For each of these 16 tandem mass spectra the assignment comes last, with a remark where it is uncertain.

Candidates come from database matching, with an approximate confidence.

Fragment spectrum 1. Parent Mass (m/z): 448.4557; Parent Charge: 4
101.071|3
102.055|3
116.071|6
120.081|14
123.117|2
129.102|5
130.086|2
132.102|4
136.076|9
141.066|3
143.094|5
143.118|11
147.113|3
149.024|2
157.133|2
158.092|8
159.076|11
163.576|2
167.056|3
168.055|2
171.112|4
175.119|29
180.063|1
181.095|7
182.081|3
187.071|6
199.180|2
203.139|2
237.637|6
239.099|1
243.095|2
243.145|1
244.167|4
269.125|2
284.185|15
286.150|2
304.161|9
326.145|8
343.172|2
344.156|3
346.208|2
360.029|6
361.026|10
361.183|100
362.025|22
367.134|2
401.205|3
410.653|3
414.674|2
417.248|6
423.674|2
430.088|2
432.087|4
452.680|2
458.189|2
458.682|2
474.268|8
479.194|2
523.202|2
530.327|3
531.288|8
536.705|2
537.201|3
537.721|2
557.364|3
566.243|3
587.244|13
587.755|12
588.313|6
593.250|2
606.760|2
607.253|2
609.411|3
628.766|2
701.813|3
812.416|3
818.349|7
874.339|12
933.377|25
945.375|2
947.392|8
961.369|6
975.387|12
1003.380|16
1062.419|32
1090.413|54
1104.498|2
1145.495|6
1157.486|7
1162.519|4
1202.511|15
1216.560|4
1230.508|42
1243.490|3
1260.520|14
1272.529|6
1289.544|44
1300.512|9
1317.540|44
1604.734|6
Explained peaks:
101.071,imm(Q)
102.055,imm(E)
120.081,imm(F)
136.076,imm(Y)
143.118,int. LG-CO
158.092,y1-NH3+
159.076,a2+
171.112,int. LG
175.119,y1+
181.095,y3++
187.071,b2+
237.637,y4++
286.150,y2-H2O+
304.161,y2+
343.172,y3-H2O+
344.156,y3-NH3+
361.183,y3+
474.268,y4+
531.288,y5+
588.313,y6+
1062.419,a9+
1090.413,b9+
1243.490,b11-NH3+
1260.520,b11+
1289.544,a12+
1300.512,b12-NH3+
1317.540,b12+
1604.734,y14+
Sequence: DAFQNAYLELGGLGER + a calcium ion in place of two protons (+37.947 Da) (site open), high, 90%

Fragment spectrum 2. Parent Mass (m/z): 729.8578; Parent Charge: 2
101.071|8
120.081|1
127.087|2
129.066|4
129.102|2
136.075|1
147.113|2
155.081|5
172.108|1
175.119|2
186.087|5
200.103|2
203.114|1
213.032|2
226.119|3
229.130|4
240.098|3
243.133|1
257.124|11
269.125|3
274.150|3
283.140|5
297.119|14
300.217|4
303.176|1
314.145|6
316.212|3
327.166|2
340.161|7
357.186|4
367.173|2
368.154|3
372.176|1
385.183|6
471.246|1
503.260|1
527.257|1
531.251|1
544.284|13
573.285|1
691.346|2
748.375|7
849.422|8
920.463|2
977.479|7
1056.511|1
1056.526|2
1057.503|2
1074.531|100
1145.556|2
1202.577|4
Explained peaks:
101.071,a2+
120.081,imm(F)
127.087,int. PG-CO
129.066,b2+
155.081,int. PG
172.108,int. AQ-CO
175.119,y1+
186.087,int. QG
200.103,int. AQ
226.119,int. GAP
229.130,a3+
240.098,b3-NH3+
257.124,b3+
283.140,int. GAPG
297.119,b4-NH3+
303.176,y3+
314.145,b4+
327.166,int. PGAT
357.186,y4-NH3+
367.173,b5-H2O+
368.154,b5-NH3+
385.183,b5+
527.257,y6-NH3+
544.284,y6+
573.285,y13++
691.346,y7+
748.375,y8+
849.422,y9+
920.463,y10+
977.479,y11+
1056.526,y12-H2O+
1057.503,y12-NH3+
1074.531,y12+
Sequence: GAQGAPGATGFP(+15.99)GAAGR, moderate, 70%

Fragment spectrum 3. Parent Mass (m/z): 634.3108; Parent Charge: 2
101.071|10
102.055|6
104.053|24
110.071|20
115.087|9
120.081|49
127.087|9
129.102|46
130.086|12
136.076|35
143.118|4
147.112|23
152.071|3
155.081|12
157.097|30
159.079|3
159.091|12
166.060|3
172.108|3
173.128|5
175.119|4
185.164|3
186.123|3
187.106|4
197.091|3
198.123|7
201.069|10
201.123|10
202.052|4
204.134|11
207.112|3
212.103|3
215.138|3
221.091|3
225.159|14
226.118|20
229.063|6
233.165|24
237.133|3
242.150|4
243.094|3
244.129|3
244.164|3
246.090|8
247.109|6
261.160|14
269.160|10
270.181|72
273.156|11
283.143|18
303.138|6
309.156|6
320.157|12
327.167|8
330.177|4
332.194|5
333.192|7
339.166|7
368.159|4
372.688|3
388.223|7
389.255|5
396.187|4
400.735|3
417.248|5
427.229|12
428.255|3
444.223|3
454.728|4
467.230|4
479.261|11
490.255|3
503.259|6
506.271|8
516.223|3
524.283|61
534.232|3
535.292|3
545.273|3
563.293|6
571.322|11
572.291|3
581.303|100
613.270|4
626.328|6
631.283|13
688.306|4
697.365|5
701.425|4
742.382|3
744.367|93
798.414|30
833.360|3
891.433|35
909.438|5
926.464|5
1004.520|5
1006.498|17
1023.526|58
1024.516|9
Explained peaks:
120.081,imm(F)
129.102,a2+
130.086,y1-NH3+
136.076,imm(Y)
147.112,y1+
157.097,b2+
186.123,y2-H2O+
187.106,y2-NH3+
204.134,y2+
270.181,b3+
368.159,int. FYG
389.255,a4+
417.248,b4+
534.232,y5+
631.283,y6+
688.306,y7+
Sequence: GVLFYGPP(+15.99)GC(+57.02)GK, moderate, 75%

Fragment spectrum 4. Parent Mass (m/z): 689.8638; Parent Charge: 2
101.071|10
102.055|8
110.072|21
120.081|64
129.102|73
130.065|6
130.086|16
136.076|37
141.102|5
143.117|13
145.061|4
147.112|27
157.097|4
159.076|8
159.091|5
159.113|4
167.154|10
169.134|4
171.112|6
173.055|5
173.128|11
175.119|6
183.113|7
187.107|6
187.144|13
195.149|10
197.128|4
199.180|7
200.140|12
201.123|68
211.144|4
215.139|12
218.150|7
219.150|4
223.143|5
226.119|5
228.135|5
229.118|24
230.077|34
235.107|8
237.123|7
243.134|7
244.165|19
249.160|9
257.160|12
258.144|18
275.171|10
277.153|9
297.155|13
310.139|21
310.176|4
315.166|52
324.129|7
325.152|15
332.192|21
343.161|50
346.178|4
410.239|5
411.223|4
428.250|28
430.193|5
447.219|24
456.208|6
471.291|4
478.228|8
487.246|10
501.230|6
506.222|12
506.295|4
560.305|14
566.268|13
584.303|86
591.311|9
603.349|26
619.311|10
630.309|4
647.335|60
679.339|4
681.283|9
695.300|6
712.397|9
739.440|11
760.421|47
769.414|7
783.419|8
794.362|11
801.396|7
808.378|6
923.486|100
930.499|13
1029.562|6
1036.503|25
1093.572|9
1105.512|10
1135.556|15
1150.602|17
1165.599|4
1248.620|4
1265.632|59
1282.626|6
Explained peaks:
129.102,y1-H2O+
130.086,y1-NH3+
136.076,imm(Y)
143.117,int. GI-CO
145.061,int. N(+0.98)G-CO
147.112,y1+
171.112,int. GI
173.055,int. N(+0.98)G
200.140,y2-H2O+
201.123,a2+
218.150,y2+
228.135,int. GGI
229.118,b2+
230.077,int. DN
249.160,int. IY-CO
258.144,a3+
277.153,int. IY
315.166,y3-NH3+
325.152,b4-H2O+
332.192,y3+
343.161,b4+
430.193,y4-NH3+
447.219,y4+
560.305,y5+
591.311,a6+
619.311,b6+
630.309,y6-NH3+
647.335,y6+
760.421,y7+
923.486,y8+
1150.602,y11+
1265.632,y12+
Sequence: IN(+0.98)GGIYLSIDNAK, low, 50% / LN(+0.98)GGIYLSIDNAK, low, 50%

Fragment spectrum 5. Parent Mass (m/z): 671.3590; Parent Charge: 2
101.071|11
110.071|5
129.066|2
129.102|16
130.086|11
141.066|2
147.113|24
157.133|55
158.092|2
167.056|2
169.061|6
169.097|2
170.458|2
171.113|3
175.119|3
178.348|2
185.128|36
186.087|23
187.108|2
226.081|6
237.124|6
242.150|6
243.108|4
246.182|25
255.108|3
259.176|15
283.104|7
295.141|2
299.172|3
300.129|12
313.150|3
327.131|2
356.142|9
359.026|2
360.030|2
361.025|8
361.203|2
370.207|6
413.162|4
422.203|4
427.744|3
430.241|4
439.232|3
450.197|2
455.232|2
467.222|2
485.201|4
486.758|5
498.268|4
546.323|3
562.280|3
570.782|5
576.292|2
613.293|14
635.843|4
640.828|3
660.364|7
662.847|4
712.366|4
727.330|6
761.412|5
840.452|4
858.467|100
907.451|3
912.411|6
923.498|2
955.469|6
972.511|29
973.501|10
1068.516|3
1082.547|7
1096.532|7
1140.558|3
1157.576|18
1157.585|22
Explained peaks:
101.071,imm(Q)
129.102,y1-H2O+
130.086,y1-NH3+
147.113,y1+
157.133,a2+
158.092,int. GQ-CO
171.113,int. LG
185.128,b2+
186.087,int. GQ
242.150,b3+
243.108,int. QN
246.182,y2+
295.141,int. NPT-H2O
299.172,int. LGQ
300.129,int. GQN
313.150,int. NPT
361.203,y3+
370.207,b4+
467.222,b5-NH3+
486.758,y8++
498.268,int. PTNK(+57.02)
546.323,y4+
570.782,y10-NH3++
613.293,int. PTNK(+57.02)D
635.843,y11++
660.364,y5+
662.847,prec-NH3++
761.412,y6+
840.452,y7-H2O+
858.467,y7+
955.469,y8-NH3+
972.511,y8+
1082.547,y9-H2O+
1096.532,b10+
1140.558,y10-NH3+
1157.585,y10+
Sequence: ALGQNPTNK(+57.02)DVK, moderate, 75%

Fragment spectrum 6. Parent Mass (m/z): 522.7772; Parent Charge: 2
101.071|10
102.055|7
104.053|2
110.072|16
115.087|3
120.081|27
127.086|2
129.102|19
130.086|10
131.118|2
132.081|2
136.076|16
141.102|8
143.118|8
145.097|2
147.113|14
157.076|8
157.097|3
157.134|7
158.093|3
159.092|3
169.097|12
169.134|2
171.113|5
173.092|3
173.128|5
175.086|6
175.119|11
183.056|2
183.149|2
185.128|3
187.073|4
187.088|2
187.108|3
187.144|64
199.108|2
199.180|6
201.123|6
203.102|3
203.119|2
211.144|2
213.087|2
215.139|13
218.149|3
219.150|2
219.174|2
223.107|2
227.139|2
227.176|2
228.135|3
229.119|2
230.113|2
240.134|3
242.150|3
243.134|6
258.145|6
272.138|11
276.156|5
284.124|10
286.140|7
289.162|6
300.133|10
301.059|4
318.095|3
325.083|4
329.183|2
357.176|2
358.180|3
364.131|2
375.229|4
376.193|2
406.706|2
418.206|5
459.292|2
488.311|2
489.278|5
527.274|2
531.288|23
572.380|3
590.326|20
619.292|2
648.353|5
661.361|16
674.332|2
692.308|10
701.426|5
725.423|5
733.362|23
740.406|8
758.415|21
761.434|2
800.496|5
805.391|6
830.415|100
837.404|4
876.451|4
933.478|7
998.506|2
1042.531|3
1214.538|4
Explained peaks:
102.055,imm(E)
158.093,y1-NH3+
159.092,imm(W)
175.119,y1+
187.144,a2+
215.139,b2+
272.138,y2-NH3+
289.162,y2+
357.176,int. LEN
358.180,y5-H2O++
406.706,y6-H2O++
418.206,y3+
531.288,y4+
733.362,y5+
830.415,y6+
Sequence: TIPW(+15.99)LENR, moderate, 75%

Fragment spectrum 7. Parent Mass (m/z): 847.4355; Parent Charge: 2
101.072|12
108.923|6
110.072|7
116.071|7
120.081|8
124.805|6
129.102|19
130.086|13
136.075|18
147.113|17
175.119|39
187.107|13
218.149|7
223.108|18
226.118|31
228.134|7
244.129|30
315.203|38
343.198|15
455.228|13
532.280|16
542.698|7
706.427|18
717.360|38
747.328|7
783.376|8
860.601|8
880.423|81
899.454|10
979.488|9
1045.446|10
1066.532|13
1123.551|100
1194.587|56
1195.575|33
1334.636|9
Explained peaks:
136.075,imm(Y)
175.119,y1+
187.107,b2+
226.118,b3-H2O+
244.129,b3+
315.203,a4+
343.198,b4+
532.280,y6+
717.360,y9+
880.423,y10+
979.488,y11+
1066.532,y12+
1123.551,y13+
1194.587,y14+
Sequence: VSGVRAGSVYGGAGGSGVR isolated at M+1, high, 90%
PTMs: none
Theoretical neutral mass: 1691.8703 Da
Bonds covered: 11 of 18

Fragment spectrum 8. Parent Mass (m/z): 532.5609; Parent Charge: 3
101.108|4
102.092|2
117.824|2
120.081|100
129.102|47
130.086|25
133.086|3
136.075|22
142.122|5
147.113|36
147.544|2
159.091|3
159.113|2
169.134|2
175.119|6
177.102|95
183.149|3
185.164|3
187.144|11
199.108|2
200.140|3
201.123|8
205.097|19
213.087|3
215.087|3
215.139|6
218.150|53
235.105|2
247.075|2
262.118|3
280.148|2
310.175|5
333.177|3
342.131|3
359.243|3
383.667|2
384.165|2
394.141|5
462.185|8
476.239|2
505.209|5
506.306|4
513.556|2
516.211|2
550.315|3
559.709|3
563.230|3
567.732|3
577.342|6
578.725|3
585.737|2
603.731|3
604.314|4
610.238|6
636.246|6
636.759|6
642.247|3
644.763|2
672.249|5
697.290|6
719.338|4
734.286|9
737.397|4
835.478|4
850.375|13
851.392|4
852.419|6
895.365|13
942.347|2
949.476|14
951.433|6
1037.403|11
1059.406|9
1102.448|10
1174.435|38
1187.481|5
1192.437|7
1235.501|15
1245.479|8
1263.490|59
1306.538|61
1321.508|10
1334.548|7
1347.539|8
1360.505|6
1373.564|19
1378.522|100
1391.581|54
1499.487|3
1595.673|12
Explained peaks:
101.108,imm(K)
120.081,imm(F)
129.102,y1-H2O+
130.086,y1-NH3+
147.113,y1+
177.102,a2+
200.140,y2-H2O+
201.123,y2-NH3+
205.097,b2+
218.150,y2+
262.118,b3+
333.177,y3+
342.131,int. PED
513.556,y13+++
585.737,y10-NH3++
1037.403,b9+
1187.481,y10+
1235.501,a11+
1245.479,b11-H2O+
1263.490,b11+
1334.548,y11+
1360.505,b12-H2O+
1373.564,y12-H2O+
1378.522,b12+
1391.581,y12+
1595.673,prec+
Sequence: GFGFVTFENPEDAK and a calcium ion in place of two protons (+37.947 Da), position not fixed by the fragments, high, 90%
Protein match: Cold inducible RNA binding protein b isoform X1 (cirbpb, A0AC58IF24)
Protein's organism: Danio rerio

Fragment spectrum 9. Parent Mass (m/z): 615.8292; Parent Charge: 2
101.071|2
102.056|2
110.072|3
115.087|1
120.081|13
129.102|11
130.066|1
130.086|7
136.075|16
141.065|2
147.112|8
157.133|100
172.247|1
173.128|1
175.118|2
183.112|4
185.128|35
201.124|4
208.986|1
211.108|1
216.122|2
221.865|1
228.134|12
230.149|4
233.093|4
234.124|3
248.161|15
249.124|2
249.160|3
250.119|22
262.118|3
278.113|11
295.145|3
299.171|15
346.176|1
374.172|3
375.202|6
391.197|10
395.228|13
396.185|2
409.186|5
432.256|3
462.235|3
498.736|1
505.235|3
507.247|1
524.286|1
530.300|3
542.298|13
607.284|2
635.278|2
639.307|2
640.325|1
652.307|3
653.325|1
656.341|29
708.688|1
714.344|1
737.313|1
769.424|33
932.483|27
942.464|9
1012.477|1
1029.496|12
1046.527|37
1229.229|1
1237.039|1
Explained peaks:
120.081,imm(F)
129.102,y1-H2O+
130.086,y1-NH3+
136.075,imm(Y)
147.112,y1+
157.133,a2+
185.128,b2+
228.134,int. LN
230.149,y2-H2O+
234.124,int. NF-CO
248.161,y2+
249.124,int. FT
250.119,int. NY-CO
262.118,int. NF
278.113,int. NY
295.145,int. FF
299.171,b3+
375.202,int. LNF
391.197,int. LNY
395.228,y3+
409.186,int. NFF
462.235,b4+
524.286,y4-H2O+
542.298,y4+
639.307,y5-NH3+
656.341,y5+
769.424,y6+
932.483,y7+
1029.496,y8-NH3+
1046.527,y8+
Sequence: ALNYLNFFTK, very high, 99%
PTMs: none
Theoretical neutral mass: 1229.6445 Da
Mass error: -0.5 ppm
Bonds covered: 8 of 9
Protein match: Proliferating cell nuclear antigen (pcna, Q9PTP1)
Protein's organism: Danio rerio

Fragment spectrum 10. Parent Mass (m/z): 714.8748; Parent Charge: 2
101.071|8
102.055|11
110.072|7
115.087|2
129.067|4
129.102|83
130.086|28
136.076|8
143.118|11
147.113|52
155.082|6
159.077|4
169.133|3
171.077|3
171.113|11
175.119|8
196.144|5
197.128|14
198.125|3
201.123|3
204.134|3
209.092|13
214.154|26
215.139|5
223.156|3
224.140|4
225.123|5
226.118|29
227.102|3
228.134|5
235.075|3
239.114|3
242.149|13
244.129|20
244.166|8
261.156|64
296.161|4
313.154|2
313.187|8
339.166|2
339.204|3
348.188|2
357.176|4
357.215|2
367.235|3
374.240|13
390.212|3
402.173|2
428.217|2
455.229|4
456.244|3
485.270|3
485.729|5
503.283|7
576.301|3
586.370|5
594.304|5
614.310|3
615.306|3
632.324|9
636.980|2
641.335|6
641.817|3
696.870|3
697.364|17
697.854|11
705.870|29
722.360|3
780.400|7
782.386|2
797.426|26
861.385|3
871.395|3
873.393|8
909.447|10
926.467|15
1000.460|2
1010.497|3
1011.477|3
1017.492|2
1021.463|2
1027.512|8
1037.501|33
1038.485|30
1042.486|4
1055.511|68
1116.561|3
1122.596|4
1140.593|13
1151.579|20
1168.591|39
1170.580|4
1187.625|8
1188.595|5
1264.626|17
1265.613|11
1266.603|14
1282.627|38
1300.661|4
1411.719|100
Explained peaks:
101.071,a1+
102.055,imm(E)
129.102,y1-H2O+
130.086,y1-NH3+
143.118,int. AV-CO
147.113,y1+
171.113,int. AV
214.154,a2+
224.140,b2-H2O+
225.123,b2-NH3+
228.134,int. LN
242.149,b2+
244.129,y2-NH3+
261.156,y2+
296.161,b3-NH3+
313.187,b3+
339.166,int. ELN-H2O
357.176,int. ELN
357.215,y3-NH3+
374.240,y3+
390.212,b7-H2O++
455.229,b8-NH3++
485.270,y4-H2O+
503.283,y4+
594.304,y10++
614.310,y5-H2O+
632.324,y5+
641.817,b11++
705.870,prec-H2O++
780.400,b7-NH3+
797.426,b7+
861.385,y7+
909.447,b8-NH3+
926.467,b8+
1000.460,y8-NH3+
1017.492,y8+
1027.512,a9+
1037.501,b9-H2O+
1038.485,b9-NH3+
1055.511,b9+
1116.561,y9+
1140.593,a10+
1151.579,b10-NH3+
1168.591,b10+
1170.580,y10-NH3+
1264.626,b11-H2O+
1265.613,b11-NH3+
1282.627,b11+
Sequence: QLAVRNDEELNK, very high, 99%
PTMs: none
Theoretical neutral mass: 1427.7369 Da
Mass error: -1.3 ppm
Bonds covered: 9 of 11

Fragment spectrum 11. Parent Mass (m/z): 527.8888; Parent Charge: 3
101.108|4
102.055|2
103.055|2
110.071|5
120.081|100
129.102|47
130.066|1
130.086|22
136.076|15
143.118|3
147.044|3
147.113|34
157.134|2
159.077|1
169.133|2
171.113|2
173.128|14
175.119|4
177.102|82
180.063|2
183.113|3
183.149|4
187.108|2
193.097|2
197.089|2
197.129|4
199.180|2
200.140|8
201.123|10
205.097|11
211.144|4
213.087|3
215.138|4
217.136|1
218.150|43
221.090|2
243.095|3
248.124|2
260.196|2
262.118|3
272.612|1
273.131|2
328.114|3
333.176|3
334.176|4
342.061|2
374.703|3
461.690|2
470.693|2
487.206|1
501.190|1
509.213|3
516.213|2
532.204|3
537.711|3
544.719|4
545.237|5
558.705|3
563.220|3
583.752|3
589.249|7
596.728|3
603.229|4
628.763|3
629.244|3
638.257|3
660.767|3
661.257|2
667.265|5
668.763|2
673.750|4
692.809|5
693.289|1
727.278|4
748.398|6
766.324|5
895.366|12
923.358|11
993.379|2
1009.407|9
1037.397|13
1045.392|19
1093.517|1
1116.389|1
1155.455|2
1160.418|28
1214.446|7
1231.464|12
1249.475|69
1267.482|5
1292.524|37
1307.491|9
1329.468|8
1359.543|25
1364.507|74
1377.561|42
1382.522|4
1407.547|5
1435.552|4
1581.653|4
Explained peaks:
101.108,imm(K)
120.081,imm(F)
129.102,y1-H2O+
130.086,y1-NH3+
147.113,y1+
177.102,a2+
200.140,y2-H2O+
201.123,y2-NH3+
205.097,b2+
213.087,int. PD
218.150,y2+
262.118,b3+
273.131,y5++
328.114,int. PDD
333.176,y3+
660.767,y11++
895.366,a8+
923.358,b8+
1009.407,a9+
1037.397,b9+
1155.455,y10-H2O+
1231.464,b11-H2O+
1249.475,b11+
1359.543,y12-H2O+
1364.507,b12+
1377.561,y12+
1407.547,a13+
1435.552,b13+
1581.653,prec+
Sequence: GFGFVTFENPDDAK plus a calcium ion in place of two protons (+37.947 Da), site not determined, high, 90%
Protein match: Cold-inducible RNA-binding protein A (cirbpa, Q566W6)
Protein's organism: Danio rerio

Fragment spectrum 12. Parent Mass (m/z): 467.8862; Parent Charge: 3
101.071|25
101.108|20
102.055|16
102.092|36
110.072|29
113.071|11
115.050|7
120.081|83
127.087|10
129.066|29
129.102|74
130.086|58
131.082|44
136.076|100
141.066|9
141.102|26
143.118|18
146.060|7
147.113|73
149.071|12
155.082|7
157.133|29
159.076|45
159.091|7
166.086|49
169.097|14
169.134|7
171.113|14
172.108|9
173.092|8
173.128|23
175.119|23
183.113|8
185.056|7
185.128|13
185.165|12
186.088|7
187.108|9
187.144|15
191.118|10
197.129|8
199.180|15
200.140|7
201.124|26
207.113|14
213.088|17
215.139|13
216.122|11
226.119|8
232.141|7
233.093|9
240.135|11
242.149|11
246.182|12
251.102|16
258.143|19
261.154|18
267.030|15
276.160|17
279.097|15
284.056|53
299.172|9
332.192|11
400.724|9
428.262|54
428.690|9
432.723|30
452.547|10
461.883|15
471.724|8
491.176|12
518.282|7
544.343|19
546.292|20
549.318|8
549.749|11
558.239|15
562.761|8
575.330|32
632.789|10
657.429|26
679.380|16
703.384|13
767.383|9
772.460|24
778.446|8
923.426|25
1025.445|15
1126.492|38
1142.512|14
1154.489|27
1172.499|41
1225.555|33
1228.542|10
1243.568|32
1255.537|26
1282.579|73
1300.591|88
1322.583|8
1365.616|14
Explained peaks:
101.108,imm(K)
102.055,imm(E)
129.102,y1-H2O+
130.086,y1-NH3+
131.082,a2+
141.066,b2-H2O+
147.113,y1+
159.076,b2+
258.143,y2-H2O+
461.883,prec-H2O+++
471.724,y8++
562.761,y10-H2O++
1126.492,b11+
1142.512,y10+
1225.555,y11-H2O+
1243.568,y11+
1255.537,b12+
1282.579,y12-H2O+
1300.591,y12+
Sequence: TGTAEVSSILEEK and a calcium ion in place of two protons (+37.947 Da), position not fixed by the fragments, high, 90%
Protein match: ATP synthase subunit alpha (atp5fa1, Q08BA1)
Protein's organism: Danio rerio

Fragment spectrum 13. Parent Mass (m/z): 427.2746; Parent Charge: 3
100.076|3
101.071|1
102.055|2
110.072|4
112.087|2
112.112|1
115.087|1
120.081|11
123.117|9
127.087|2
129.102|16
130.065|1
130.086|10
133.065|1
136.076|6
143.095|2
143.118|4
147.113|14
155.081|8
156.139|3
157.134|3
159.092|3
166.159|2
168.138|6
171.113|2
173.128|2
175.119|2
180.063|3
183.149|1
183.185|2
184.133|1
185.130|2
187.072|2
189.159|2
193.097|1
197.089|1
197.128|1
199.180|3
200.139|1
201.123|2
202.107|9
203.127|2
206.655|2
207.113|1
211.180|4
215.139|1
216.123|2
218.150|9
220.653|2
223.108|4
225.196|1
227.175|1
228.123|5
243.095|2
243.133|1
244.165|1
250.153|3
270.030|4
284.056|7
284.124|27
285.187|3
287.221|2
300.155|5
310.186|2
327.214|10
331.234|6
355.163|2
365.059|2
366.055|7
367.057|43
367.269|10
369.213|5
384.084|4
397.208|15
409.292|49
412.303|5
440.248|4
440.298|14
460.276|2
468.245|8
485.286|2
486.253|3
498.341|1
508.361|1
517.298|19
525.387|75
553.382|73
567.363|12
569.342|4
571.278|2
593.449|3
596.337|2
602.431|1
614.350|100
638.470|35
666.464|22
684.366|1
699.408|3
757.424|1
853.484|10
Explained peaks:
102.055,imm(E)
112.087,imm(R-NH3)
129.102,y1-H2O+
130.086,y1-NH3+
143.118,a2+
147.113,y1+
171.113,b2+
200.139,y2-H2O+
201.123,y2-NH3+
218.150,y2+
220.653,b4++
284.124,int. PGE
300.155,int. GEL
310.186,b3-NH3+
327.214,b3+
331.234,y3+
397.208,int. LPGE
412.303,a4+
440.298,b4+
460.276,y4+
468.245,int. PGELA
517.298,y5+
525.387,a5+
553.382,b5+
596.337,y6-H2O+
614.350,y6+
638.470,a6+
666.464,b6+
Sequence: AVRLLLPGELAK, very high, 99%
PTMs: none
Theoretical neutral mass: 1278.8024 Da
Mass error: -0.3 ppm
Bonds covered: 10 of 11

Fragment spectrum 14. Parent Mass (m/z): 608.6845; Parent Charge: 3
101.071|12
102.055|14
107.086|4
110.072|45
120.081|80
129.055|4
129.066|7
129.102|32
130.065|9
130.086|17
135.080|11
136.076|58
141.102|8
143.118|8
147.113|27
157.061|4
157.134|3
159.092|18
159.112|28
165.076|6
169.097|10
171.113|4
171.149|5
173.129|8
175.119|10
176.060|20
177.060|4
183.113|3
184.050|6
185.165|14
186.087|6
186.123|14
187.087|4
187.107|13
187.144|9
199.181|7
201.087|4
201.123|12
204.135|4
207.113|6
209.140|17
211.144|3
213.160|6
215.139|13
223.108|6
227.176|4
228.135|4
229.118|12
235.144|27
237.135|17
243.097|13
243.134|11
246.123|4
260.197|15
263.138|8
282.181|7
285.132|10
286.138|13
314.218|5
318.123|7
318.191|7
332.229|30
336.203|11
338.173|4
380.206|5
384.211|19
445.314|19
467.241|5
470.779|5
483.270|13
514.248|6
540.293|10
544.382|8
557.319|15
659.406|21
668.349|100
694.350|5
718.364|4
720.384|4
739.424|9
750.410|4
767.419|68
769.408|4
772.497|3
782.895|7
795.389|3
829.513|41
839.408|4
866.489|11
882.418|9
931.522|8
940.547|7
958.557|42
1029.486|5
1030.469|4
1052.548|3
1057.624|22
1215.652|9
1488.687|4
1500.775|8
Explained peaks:
101.071,imm(Q)
102.055,imm(E)
110.072,imm(H)
120.081,imm(F)
129.102,y1-H2O+
130.086,y1-NH3+
143.118,int. GL-CO
147.113,y1+
171.113,int. GL
185.165,int. VI-CO
186.087,int. GQ
201.123,int. VE-CO
209.140,a2+
213.160,int. VI
228.135,int. QV
229.118,int. VE
237.135,b2+
286.138,int. VEG
314.218,y2-H2O+
318.191,b3-H2O+
332.229,y2+
336.203,b3+
384.211,b7++
445.314,y3+
470.779,y8-H2O++
483.270,b4+
540.293,b5+
544.382,y4+
659.406,y5+
668.349,b6+
739.424,a7+
767.419,b7+
772.497,y6+
829.513,y7+
866.489,b8+
940.547,y8-H2O+
958.557,y8+
1052.548,b10+
1057.624,y9+
Sequence: HVVFGQVVEGLDVIK(+57.02)K, moderate, 75%

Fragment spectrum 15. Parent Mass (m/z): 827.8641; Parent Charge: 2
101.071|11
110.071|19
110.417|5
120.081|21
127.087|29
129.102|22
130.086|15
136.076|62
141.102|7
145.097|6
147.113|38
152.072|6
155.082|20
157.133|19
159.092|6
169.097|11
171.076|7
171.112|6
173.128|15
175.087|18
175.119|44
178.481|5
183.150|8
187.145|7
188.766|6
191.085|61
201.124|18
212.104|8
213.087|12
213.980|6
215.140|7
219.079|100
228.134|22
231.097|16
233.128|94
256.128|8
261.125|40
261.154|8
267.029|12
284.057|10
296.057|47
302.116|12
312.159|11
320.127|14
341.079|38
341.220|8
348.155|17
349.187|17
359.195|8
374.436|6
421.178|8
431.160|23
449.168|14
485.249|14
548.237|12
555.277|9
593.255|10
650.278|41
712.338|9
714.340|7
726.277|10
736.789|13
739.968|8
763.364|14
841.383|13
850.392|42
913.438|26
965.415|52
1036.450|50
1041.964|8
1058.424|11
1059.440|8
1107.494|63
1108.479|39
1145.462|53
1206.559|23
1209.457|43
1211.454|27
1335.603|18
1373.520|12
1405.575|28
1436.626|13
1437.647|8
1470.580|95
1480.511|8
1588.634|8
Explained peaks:
129.102,y1-H2O+
130.086,y1-NH3+
147.113,y1+
155.082,b2-CH4SO+
159.092,imm(W)
191.085,a2+
219.079,b2+
256.128,b3-CH4SO+
302.116,b3-H2O+
320.127,b3+
349.187,y2+
431.160,b4-H2O+
449.168,b4+
548.237,b5+
555.277,b6-CH4SO+
593.255,y4+
650.278,y5+
763.364,y6+
850.392,y7+
965.415,y8+
1036.450,y9+
1107.494,y10+
1206.559,y11+
1335.603,y12+
Sequence: M(+15.99)ATEVAADSLGDEW(+15.99)K, high, 90%
PTMs: oxidation on M1 and oxidation on W14
Theoretical neutral mass: 1653.7192 Da
Mass error: -3.4 ppm
Bonds covered: 12 of 14
Protein match: 40S ribosomal protein S6 (rps6, Q6DHL6)
Protein's organism: Danio rerio

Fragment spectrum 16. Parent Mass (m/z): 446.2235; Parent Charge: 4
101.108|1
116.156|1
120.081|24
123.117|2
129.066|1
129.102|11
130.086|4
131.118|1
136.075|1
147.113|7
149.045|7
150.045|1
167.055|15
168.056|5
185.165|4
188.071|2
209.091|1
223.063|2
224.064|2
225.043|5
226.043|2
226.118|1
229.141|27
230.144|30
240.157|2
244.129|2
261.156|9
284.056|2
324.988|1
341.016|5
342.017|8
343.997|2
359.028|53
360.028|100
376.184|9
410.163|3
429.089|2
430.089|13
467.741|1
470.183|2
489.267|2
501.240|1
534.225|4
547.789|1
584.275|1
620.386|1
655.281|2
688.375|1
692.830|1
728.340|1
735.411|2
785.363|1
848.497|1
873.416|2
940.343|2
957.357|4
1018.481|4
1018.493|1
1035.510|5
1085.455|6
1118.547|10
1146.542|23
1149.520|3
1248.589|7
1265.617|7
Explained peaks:
101.108,imm(K)
120.081,imm(F)
129.102,y1-H2O+
130.086,y1-NH3+
147.113,y1+
185.165,a2+
244.129,y2-NH3+
261.156,y2+
376.184,y3+
489.267,y4+
534.225,y9-H2O++
692.830,y12++
728.340,y13++
785.363,y14++
1018.493,b10+
1085.455,y9+
1118.547,a11+
1146.542,b11+
Sequence: VLNASVIPEGQFIDNK + a calcium ion in place of two protons (+37.947 Da) (site open), high, 90%

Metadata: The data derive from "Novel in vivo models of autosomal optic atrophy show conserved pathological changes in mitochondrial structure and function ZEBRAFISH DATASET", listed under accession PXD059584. Species of origin: Danio rerio. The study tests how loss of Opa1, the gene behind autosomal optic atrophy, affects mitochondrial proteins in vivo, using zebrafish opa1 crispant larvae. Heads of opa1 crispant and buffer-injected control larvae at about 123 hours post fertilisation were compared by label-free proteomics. 25 larval heads lysed in LYSE buffer with beads and sonication; iST kit (PreOmics) digestion; C18 nano-LC (Ultimate 3000 RSLCnano) on Q Exactive, HCD; MaxQuant label-free quantification. The digest was prepared with trypsin. Data acquired on Q Exactive. Fragment peaks have been charge-reduced to 1+ wherever their charge could be determined.